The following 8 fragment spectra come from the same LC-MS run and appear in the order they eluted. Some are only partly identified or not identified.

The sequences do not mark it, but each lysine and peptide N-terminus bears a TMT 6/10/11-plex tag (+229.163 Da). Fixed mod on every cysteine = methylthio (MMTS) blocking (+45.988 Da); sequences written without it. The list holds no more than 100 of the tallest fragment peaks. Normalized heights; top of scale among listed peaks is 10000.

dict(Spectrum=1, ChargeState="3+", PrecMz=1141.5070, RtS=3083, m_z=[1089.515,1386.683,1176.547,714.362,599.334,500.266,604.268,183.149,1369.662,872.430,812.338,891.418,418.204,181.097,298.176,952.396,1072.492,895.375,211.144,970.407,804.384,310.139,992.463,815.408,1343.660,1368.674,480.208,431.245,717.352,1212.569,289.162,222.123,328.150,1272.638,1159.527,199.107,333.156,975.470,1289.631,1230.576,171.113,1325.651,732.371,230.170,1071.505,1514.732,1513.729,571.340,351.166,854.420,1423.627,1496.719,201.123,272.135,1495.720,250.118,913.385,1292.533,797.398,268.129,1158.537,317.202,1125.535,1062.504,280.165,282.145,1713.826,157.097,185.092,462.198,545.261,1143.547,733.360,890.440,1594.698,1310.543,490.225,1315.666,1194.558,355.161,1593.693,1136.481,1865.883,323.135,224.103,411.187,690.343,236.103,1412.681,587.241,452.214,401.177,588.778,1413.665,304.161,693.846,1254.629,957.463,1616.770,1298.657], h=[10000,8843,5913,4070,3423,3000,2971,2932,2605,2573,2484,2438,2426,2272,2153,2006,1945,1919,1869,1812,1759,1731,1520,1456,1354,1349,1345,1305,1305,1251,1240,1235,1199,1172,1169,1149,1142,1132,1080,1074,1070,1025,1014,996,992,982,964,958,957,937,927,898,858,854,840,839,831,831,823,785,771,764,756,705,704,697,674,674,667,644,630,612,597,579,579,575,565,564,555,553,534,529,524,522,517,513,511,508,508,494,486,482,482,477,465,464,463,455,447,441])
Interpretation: SNS(ph)VDTGPSSSLST(ph)PTEPLSPTSSLGEERN
How sure: 0.70
Also possible: SNS(ph)VDTGPSSSLS(ph)TPTEPLSPTSSLGEERN, probability 0.25
Same sequence; the site is what is uncertain.
Measured neutral mass: 3421.499 Da
Peak identities under the best match: 157.097 internal-PS-CO, 171.113 internal-LG, 181.097 internal-PT-H2O, 183.149 internal-PL-CO, 185.092 internal-PS, 199.107 internal-PT, 201.123 internal-SL, 211.144 internal-PL, 230.170 tag ion, 272.135 y2-NH3, 280.165 internal-PLS-H2O, 289.162 y2, 298.176 internal-PLS, 310.139 internal-PTE-H2O, 317.202 b1, 328.150 internal-PTE, 401.177 y3-NH3, 418.204 y3, 431.245 b2, 500.266 b3-H3PO4, 545.261 y10(2+), 587.241 y5-NH3, 588.778 y11(2+), 599.334 b4-H3PO4, 604.268 y5, 693.846 y13(2+), 714.362 b5-H3PO4, 717.352 y6, 804.384 y7, 812.338 b5, 815.408 b6-H3PO4, 872.430 b7-H3PO4, 891.418 y8, 895.375 b6-H2O, 913.385 b6, 952.396 b7-H2O, 970.407 b7, 992.463 y9, 1071.505 y10-H2O, 1072.492 y10-NH3, 1089.515 y10, 1136.481 b9-H2O, 1143.547 b10-H3PO4, 1158.537 y11-H2O, 1159.527 y11-NH3, 1176.547 y11, 1230.576 b11-H3PO4, 1289.631 y12, 1310.543 b11-H2O, 1343.660 b12-H3PO4, 1368.674 y13-H2O, 1369.662 y13-NH3, 1386.683 y13, 1423.627 b12-H2O, 1616.770 y15, 1713.826 y16

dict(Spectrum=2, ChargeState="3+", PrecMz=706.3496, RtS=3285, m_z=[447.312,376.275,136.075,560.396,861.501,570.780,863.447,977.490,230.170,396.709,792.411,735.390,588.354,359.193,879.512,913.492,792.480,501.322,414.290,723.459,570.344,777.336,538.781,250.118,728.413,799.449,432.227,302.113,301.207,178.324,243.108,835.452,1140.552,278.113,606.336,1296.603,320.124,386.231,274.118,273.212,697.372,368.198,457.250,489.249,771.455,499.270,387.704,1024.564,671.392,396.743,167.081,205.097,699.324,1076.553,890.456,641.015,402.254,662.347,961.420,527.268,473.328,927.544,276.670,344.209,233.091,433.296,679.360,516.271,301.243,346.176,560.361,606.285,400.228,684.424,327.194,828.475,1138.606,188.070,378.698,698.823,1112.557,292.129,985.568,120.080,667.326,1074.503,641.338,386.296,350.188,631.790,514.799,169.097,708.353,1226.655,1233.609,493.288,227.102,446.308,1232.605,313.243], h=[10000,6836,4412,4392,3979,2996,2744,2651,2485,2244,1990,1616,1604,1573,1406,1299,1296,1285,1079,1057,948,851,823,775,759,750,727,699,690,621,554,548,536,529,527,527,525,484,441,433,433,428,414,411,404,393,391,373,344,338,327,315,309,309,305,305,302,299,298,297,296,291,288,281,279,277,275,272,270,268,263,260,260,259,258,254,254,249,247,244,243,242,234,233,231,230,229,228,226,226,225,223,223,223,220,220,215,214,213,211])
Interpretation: ALSSM(ox)GANYSS(ph)YLAK
How sure: 0.98
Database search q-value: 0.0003
Measured neutral mass: 2116.027 Da
Peak identities: 136.075 Y immonium, 230.170 tag ion, 243.108 internal-GAN, 250.118 internal-NY-CO, 273.212 a1, 278.113 internal-NY, 301.207 b1, 376.275 y1, 386.296 a2, 396.743 y5-H3PO4(2+), 414.290 b2, 447.312 y2, 473.328 a3, 489.249 y6(2+), 501.322 b3, 560.361 a4, 560.396 y3, 570.344 b4-H2O, 570.780 y7(2+), 588.354 b4, 606.285 y14(3+), 671.392 b5-CH4SO, 723.459 y4, 728.413 b6-CH4SO, 735.390 b5, 792.411 b6, 792.480 y5-H3PO4, 799.449 b7-CH4SO, 835.452 a7, 863.447 b7, 879.512 y6-H3PO4, 890.456 y5, 913.492 b8-CH4SO, 977.490 b8, 1076.553 b9-CH4SO, 1112.557 a9, 1140.552 b9, 1296.603 b11-H3PO4

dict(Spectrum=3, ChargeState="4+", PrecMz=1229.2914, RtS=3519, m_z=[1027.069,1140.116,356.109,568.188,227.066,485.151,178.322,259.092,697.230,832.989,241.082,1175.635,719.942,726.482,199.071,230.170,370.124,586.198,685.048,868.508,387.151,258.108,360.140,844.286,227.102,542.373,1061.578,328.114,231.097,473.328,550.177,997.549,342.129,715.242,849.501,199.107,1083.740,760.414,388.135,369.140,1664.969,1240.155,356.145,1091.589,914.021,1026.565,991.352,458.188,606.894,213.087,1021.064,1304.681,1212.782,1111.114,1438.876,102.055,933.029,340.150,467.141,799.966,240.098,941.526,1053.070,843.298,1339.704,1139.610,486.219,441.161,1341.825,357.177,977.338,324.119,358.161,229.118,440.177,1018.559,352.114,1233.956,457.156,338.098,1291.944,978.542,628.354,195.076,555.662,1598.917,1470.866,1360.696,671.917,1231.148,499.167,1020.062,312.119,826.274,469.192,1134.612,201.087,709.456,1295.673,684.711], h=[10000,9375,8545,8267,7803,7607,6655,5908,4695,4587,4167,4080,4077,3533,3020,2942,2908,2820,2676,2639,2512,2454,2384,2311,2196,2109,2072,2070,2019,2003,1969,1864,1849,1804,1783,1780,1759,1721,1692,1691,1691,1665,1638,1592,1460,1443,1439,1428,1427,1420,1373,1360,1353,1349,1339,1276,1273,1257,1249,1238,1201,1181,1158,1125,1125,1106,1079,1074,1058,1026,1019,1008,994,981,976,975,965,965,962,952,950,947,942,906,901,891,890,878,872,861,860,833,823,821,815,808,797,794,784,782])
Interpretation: S(ph)DEET(ph)EQVEEQYEEEEEAQEEEEVQEEEKPRPK
How sure: 0.35
Also possible: S(ph)DEETEQVEEQY(ph)EEEEEAQEEEEVQEEEKPRPK, probability 0.30; SDEET(ph)EQVEEQY(ph)EEEEEAQEEEEVQEEEKPRPK, probability 0.25
Same sequence; the site is what is uncertain.
Measured neutral mass: 4913.136 Da
Peak identities under the best match: 102.055 E immonium, 230.170 tag ion, 473.328 y2, 542.373 y5(2+), 606.894 y6(2+), 709.456 y4-NH3, 726.482 y4, 799.966 y9(2+), 849.501 y10(2+), 914.021 y11(2+), 978.542 y12(2+), 1083.740 y5, 1212.782 y6, 1341.825 y7, 1470.866 y8, 1598.917 y9

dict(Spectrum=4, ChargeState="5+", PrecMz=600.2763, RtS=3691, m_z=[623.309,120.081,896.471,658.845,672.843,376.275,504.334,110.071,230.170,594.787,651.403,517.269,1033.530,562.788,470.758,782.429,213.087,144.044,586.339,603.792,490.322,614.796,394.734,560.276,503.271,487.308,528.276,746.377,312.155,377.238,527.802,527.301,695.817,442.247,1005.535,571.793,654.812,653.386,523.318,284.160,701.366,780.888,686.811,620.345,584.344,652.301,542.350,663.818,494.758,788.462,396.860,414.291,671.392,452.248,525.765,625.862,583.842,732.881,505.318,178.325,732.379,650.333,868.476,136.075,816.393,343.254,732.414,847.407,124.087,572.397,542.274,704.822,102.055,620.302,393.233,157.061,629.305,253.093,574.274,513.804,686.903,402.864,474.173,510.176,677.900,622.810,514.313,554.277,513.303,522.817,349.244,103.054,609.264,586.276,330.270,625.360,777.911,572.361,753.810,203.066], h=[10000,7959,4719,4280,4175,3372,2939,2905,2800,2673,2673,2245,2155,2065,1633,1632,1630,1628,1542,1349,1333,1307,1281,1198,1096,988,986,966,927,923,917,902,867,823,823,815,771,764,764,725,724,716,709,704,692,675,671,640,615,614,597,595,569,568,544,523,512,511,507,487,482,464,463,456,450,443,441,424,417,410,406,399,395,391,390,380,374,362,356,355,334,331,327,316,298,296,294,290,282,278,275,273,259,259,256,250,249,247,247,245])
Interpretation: FIYENHPDVFSDSS(ph)M(ox)DHFQK
How sure: 0.95
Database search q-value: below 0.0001
Measured neutral mass: 2996.345 Da
Peak identities: 102.055 E immonium, 110.071 H immonium, 120.081 F immonium, 136.075 Y immonium, 203.066 internal-SD, 213.087 internal-PD, 230.170 tag ion, 253.093 internal-DH, 312.155 internal-PDV, 349.244 a1, 376.275 y1, 377.238 b1, 394.734 y4(2+), 452.248 y5(2+), 487.308 y2-NH3, 490.322 b2, 504.334 y2, 517.269 b6(2+), 525.765 y6(2+), 560.276 y7-H3PO4(2+), 603.792 y8-H3PO4(2+), 609.264 y7(2+), 614.796 b8-NH3(2+), 623.309 b8(2+), 651.403 y3, 653.386 b3, 672.843 b9(2+), 704.822 y10-H3PO4(2+), 746.377 b10(2+), 753.810 y10(2+), 780.888 b11-H2O(2+), 782.429 b4, 788.462 y4, 847.407 b12(2+), 868.476 a5, 896.471 b5, 1005.535 a6, 1033.530 b6

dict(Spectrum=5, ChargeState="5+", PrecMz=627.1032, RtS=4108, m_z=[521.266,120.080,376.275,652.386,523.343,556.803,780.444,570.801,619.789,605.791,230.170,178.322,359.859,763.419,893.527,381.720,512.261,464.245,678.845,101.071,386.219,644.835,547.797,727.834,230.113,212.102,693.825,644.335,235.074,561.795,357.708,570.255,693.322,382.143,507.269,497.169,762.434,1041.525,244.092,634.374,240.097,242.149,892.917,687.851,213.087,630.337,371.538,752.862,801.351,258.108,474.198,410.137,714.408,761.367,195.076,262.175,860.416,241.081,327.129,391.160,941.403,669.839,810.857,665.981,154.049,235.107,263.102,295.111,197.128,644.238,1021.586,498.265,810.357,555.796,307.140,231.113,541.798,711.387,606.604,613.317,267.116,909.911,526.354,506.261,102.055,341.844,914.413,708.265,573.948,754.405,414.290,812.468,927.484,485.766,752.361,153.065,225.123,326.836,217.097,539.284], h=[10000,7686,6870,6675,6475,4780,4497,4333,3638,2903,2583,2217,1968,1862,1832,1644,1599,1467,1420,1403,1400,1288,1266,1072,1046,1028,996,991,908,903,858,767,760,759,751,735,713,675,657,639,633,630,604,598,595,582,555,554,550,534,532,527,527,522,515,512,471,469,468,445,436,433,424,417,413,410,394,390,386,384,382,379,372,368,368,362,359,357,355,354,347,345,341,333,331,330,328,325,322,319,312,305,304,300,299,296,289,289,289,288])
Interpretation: RAGAEGSS(ph)NVFSM(ox)FDQTQIQEFK
How sure: 0.55
Also possible: RAGAEGS(ph)SNVFSM(ox)FDQTQIQEFK, probability 0.45
Same sequence; the site is what is uncertain.
Measured neutral mass: 3130.480 Da
Peak identities under the best match: 101.071 Q immonium, 102.055 E immonium, 120.080 F immonium, 212.102 internal-QT-H2O, 217.097 internal-FS-H2O, 230.113 internal-QT, 230.170 tag ion, 235.074 internal-SM(ox), 235.107 internal-FS, 240.097 internal-QE-H2O, 242.149 internal-QI, 244.092 internal-DQ, 258.108 internal-QE, 262.175 y2(2+), 263.102 internal-FD, 267.116 internal-M(ox)F-CO, 295.111 internal-M(ox)F, 357.708 b5(2+), 376.275 y1, 381.720 y4-H2O(2+), 382.143 internal-FSM(ox), 386.219 b6(2+), 391.160 internal-FDQ, 410.137 internal-M(ox)FD, 464.245 b8-H3PO4(2+), 497.169 internal-SM(ox)FD, 521.266 b9-H3PO4(2+), 523.343 y2, 570.255 b9(2+), 570.801 b10-H3PO4(2+), 619.789 b10(2+), 634.374 y3-H2O, 644.335 b11-H3PO4(2+), 644.835 b11-H3PO4(2+) M+1, 652.386 y3, 687.851 b12-H3PO4(2+), 693.322 b11(2+), 693.825 b11(2+) M+1, 714.408 b5, 727.834 b12-H2O(2+), 754.405 b6-NH3, 761.367 b13-H3PO4(2+), 762.434 y4-H2O, 763.419 y4-NH3, 780.444 y4, 801.351 b13-H2O(2+), 810.357 b13(2+), 810.857 b13(2+) M+1, 893.527 y5, 927.484 b8-H3PO4, 941.403 b15(2+), 1021.586 y6, 1041.525 b9-H3PO4

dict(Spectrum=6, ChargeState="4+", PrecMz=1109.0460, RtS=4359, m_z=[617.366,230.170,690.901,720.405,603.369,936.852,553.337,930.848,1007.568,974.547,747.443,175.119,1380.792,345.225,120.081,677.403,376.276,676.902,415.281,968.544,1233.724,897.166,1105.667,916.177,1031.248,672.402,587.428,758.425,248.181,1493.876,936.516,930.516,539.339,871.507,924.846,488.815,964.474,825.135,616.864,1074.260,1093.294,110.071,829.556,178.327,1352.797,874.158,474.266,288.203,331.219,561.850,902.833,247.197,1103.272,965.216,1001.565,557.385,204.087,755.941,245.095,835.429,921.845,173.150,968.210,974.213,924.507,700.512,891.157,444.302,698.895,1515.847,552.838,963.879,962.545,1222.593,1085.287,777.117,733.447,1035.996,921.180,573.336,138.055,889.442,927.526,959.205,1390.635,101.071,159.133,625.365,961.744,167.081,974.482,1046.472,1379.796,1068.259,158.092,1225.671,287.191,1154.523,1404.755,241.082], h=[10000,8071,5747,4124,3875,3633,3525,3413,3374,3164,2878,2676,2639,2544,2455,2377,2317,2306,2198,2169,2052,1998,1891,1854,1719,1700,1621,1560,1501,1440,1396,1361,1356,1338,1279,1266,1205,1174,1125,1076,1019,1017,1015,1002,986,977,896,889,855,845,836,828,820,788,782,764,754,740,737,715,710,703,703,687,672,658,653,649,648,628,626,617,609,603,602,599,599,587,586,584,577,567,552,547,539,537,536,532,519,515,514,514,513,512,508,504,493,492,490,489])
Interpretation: KIEFEQFLPM(ox)M(ox)QAISNNKDQGGY(ph)EDFVEGLR
How sure: 0.70
Also possible: KIEFEQFLPM(ox)M(ox)QAIS(ph)NNKDQGGYEDFVEGLR, probability 0.30
Same sequence; the site is what is uncertain.
Measured neutral mass: 4432.155 Da
Peak identities under the best match: 101.071 Q immonium, 120.081 F immonium, 158.092 y1-NH3, 175.119 y1, 230.170 tag ion, 288.203 y2, 345.225 y3, 415.281 b3(2+), 474.266 y4, 488.815 b4(2+), 553.337 b5(2+), 573.336 y5, 587.428 b1, 617.366 b6(2+), 690.901 b7(2+), 700.512 b2, 720.405 y6, 747.443 b8(2+), 829.556 b3, 835.429 y7, 964.474 y8, 1105.667 b5, 1233.724 b6, 1352.797 a7, 1380.792 b7, 1493.876 b8

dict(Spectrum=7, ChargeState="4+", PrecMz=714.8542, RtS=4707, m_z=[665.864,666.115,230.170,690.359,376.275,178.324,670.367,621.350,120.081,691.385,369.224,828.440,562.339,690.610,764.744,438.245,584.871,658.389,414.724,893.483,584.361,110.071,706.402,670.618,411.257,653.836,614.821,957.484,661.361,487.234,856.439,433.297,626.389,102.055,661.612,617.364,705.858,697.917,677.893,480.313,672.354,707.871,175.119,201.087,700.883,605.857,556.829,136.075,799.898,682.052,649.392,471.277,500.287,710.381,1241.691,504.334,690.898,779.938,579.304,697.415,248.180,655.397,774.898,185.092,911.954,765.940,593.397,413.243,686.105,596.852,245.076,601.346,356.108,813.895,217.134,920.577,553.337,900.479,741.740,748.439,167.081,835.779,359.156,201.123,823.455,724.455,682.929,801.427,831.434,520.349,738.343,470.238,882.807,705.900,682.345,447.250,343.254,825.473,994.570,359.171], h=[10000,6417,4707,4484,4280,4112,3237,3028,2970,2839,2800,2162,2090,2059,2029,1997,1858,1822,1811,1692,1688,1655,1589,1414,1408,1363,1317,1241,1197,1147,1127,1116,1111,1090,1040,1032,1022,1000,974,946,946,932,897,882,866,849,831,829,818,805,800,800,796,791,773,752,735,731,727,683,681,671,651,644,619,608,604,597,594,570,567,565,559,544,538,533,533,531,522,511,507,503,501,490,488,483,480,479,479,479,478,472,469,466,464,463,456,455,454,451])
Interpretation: LRLEEELELGFSAS(ph)PPSRS(ph)PPR
How sure: 0.70
Also possible: LRLEEELELGFSAS(ph)PPS(ph)RSPPR, probability 0.25
Same sequence; the site is what is uncertain.
Measured neutral mass: 2855.388 Da
Peak identities under the best match: 102.055 E immonium, 120.081 F immonium, 175.119 y1, 230.170 tag ion, 343.254 b1, 369.224 y3, 438.245 y4-H3PO4, 487.234 y8(2+), 500.287 b6(2+), 556.829 b7(2+), 621.350 b8(2+), 677.893 b9(2+), 690.359 parent-H3PO4(4+), 690.610 parent-H3PO4(4+) M+1, 706.402 b10(2+), 724.455 b4-NH3, 779.938 b11(2+), 823.455 b12(2+), 893.483 b14-H3PO4(2+), 1241.691 b8

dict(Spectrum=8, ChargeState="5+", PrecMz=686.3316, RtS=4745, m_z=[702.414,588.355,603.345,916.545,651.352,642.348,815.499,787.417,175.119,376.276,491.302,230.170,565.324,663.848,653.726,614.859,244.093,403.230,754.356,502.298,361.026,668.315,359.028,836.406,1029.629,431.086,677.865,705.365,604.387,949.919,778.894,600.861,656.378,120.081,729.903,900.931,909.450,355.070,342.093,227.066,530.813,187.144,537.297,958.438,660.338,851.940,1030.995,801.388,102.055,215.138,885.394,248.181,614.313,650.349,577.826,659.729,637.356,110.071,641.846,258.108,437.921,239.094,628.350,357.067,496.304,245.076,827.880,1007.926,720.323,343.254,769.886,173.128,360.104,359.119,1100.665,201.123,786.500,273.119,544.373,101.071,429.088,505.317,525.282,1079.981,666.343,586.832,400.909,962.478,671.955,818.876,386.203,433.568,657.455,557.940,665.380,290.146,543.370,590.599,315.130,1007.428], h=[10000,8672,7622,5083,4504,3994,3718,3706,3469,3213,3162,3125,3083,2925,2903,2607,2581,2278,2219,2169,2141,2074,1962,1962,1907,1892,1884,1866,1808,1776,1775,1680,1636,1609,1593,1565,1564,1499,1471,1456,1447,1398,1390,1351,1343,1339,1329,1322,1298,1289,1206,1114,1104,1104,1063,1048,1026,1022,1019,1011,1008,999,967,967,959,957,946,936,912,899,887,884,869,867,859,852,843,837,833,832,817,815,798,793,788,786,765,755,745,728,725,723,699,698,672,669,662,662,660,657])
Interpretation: IHQNRLS(ph)S(ph)VTEDEDQDAALTIVTVLDR
How sure: 0.98
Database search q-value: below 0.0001
Measured neutral mass: 3426.622 Da
Peak identities: 101.071 Q immonium, 102.055 E immonium, 110.071 H immonium, 175.119 y1, 230.170 tag ion, 258.108 internal-DAA, 273.119 y2-NH3, 290.146 y2, 315.130 internal-QDA, 342.093 internal-DED-H2O, 343.254 b1, 359.119 internal-DQD, 360.104 internal-DED, 386.203 y3-NH3, 403.230 y3, 496.304 b6(2+), 502.298 y4, 530.813 b7-H3PO4(2+), 590.599 b12(3+), 603.345 y5, 614.313 b8-H3PO4(2+), 663.848 b9-H3PO4(2+), 671.955 b14(3+), 702.414 y6, 754.356 b10-H2O(2+), 778.894 b11-H3PO4(2+), 815.499 y7, 818.876 b11-H2O(2+), 827.880 b11(2+), 836.406 b12-H3PO4(2+), 885.394 b12(2+), 900.931 b13-H3PO4(2+), 916.545 y8, 949.919 b13(2+), 958.438 b14-H3PO4(2+), 1007.428 b14(2+), 1007.926 b14(2+) M+1, 1029.629 y9, 1079.981 b16-H3PO4(2+), 1100.665 y10

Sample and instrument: The sample under study is from Mus musculus. Experimental condition: strain: C57BL/6J; material: quadriceps muscle; extract: TiO2 phosphopeptide enrichment (acetyl-lysine flow-through); sex: female; mixed groups: young, aged, aged + Corylin, pooled reference. Peptides were produced with trypsin as the protease. Spectra were acquired on Orbitrap Fusion Lumos.